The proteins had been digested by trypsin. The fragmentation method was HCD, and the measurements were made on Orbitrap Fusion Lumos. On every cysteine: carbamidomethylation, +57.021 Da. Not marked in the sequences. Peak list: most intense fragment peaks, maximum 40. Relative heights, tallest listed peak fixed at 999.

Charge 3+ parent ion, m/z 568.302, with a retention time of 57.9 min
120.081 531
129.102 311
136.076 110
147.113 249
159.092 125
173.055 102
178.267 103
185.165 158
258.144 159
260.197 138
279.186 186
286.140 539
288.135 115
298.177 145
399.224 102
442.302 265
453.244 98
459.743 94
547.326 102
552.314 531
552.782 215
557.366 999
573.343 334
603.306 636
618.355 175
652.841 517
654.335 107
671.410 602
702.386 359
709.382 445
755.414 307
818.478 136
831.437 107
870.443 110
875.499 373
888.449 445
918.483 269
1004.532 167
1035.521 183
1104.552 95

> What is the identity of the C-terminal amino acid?
Lysine (K)

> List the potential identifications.
DGLLVTWYHAANSKK, 0.99

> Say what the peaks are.
- y1-H2O, 129.10
- imm(Y), 136.08
- y1, 147.11
- imm(W), 159.09
- b2, 173.06
- a3, 258.14
- b3, 286.14
- b4, 399.22
- y8²⁺, 459.74
- y9²⁺, 552.78
- y10²⁺, 603.31
- y6, 618.36
- y11²⁺, 652.84
- y12²⁺, 709.38
- y7, 755.41
- y8, 918.48
- y9, 1104.55

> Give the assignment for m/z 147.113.
Ion y1 is the peak at m/z 147.113: the last residue (K), charge 1+.